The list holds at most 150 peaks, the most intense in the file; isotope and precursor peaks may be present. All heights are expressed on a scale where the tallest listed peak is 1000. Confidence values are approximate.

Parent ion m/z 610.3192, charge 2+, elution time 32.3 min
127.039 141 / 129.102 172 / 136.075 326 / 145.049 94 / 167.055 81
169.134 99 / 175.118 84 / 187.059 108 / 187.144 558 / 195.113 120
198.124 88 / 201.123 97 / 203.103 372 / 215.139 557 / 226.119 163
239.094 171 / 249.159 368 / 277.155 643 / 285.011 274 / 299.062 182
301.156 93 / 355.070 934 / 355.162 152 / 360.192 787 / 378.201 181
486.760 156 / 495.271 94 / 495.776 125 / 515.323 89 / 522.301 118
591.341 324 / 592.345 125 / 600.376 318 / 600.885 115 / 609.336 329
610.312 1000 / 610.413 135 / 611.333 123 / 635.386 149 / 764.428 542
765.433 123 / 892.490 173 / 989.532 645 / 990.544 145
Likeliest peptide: TEPQELFVTR
How sure: near certain
Modifications: none
Elemental formula: C54H86N14O18
Theoretical neutral mass: 1218.6245 Da
Mass error: -0.5 ppm
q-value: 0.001
Precursor neutral mass: 1218.624 Da
Specificity: one end was not made by the enzyme
Stretches of unproven order: T1-E2, F7-T9
Fragment ions:
mz,ion
989.532,y8
764.428,y6
203.103,a2
892.490,y7
486.760,y8-NH3++
355.162,EPQ internal
635.386,y5
990.544,y8 isotope
765.433,y6 isotope
522.301,y4
495.271,y8++
175.118,y1

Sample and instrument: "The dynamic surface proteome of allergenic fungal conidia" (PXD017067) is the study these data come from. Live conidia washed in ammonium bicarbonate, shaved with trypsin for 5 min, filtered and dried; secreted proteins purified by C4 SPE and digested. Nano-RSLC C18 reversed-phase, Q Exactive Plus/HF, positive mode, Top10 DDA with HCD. Experimental condition: material: resting conidia. Proteolysis: trypsin.